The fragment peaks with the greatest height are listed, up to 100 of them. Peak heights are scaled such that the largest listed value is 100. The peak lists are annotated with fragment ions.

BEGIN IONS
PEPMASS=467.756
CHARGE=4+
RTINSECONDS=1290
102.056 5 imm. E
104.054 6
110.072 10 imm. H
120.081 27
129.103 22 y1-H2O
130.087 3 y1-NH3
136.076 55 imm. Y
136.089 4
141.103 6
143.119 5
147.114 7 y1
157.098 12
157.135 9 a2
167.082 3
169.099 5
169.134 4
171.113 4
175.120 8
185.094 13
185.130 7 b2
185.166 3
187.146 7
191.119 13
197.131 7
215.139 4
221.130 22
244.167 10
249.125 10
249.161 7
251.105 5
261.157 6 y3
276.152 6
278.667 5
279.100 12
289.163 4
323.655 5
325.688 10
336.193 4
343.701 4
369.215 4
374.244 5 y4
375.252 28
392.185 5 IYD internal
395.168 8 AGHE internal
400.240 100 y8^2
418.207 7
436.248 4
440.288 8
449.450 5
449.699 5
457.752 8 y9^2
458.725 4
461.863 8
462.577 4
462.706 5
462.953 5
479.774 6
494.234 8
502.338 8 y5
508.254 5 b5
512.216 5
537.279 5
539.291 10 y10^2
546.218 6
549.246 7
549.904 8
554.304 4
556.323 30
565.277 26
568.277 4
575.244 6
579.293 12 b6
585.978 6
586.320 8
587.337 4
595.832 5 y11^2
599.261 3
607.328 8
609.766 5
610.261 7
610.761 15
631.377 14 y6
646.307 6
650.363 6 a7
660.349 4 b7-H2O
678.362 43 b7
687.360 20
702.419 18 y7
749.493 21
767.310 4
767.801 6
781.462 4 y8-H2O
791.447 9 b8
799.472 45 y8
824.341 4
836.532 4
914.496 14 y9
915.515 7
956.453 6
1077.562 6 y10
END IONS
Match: LAGHEAVIYDPAEKLGGK (prob. 0.99)
Theoretical neutral mass: 1866.9840 Da
Backbone bonds with an ion: 13 of 17
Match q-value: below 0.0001
From protein: Pyridine nucleotide-disulfide oxidoreductase (C3Y92_19830, A0A4P6HQF6)
Residues: 421-438
Precursor neutral mass: 1866.995 Da
Residues the ladder does not order: L1-A2, G3-E5

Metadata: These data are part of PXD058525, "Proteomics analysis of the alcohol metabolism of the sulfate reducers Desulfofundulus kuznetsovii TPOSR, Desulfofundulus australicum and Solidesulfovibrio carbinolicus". Conditions of this sample: material: cells; genotype: wild type; treatment: electron donor: methanol; dose: 20 mM; medium: sulfate basal medium with cobalt and vitamin B12; time: mid-exponential phase. The proteins had been digested by trypsin. Data were collected with HCD fragmentation on Orbitrap Exploris 480.